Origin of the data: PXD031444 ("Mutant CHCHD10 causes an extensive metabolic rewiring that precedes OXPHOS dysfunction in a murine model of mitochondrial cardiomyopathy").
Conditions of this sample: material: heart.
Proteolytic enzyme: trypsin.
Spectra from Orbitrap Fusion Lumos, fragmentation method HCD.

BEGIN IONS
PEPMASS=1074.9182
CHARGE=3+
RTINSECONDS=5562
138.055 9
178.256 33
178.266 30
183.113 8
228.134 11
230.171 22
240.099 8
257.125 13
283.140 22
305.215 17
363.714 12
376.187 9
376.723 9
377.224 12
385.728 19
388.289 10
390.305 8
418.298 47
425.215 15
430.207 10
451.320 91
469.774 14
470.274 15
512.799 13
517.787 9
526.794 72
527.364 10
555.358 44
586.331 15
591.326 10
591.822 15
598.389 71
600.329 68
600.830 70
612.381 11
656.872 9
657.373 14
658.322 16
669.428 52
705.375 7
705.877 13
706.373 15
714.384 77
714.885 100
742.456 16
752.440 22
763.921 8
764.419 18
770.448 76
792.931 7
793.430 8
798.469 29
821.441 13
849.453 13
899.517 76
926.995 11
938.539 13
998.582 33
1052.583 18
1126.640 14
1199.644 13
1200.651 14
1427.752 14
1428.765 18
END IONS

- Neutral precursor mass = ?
  3221.733 Da, obtained as 3 × (m/z − 1.00728).

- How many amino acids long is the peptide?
  26 residues.

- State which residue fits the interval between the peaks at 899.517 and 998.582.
  That is a gap of 99.065, so it matches valine (V) (residue mass 99.068).

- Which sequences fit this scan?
  [+304.2071]-LHGGTPANFLDVGGGATVQQVTEAFK[+304.2071] (near certain)

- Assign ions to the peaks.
  228.134 = int. VQ, 257.125 = int. QQ, 283.140 = int. PAN, 305.215 = tag ion, 376.187 = int. FLD, 376.723 = b5-H2O++, 385.728 = b5++, 390.305 = a1+, 418.298 = b1+, 430.207 = int. PANF, 451.320 = y1+, 469.774 = b7++, 470.274 = b7++ isotope, 517.787 = b8-H2O++, 526.794 = b8++, 527.364 = a2+, 555.358 = b2+, 591.326 = b9-H2O++, 598.389 = y2+, 600.329 = b9++, 600.830 = b9++ isotope, 612.381 = b3+, 656.872 = b10++, 657.373 = b10++ isotope, 658.322 = int. PANFLD, 669.428 = y3+, 705.375 = b11-H2O++, 705.877 = b11-NH3++, 706.373 = b11-NH3++ isotope, 714.384 = b11++, 714.885 = b11++ isotope, 742.456 = a5+, 752.440 = b5-H2O+, 763.921 = b12++, 770.448 = b5+, 798.469 = y4+, 849.453 = b15++, 899.517 = y5+, 938.539 = b7+, 998.582 = y6+, 1052.583 = b8+, 1126.640 = y7+, 1199.644 = b9+, 1200.651 = b9+ isotope, 1427.752 = b11+, 1428.765 = b11+ isotope

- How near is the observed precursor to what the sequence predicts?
  The calculated value is m/z 1074.9183, and the resulting error is -0.1 ppm.

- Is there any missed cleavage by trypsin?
  No site was missed.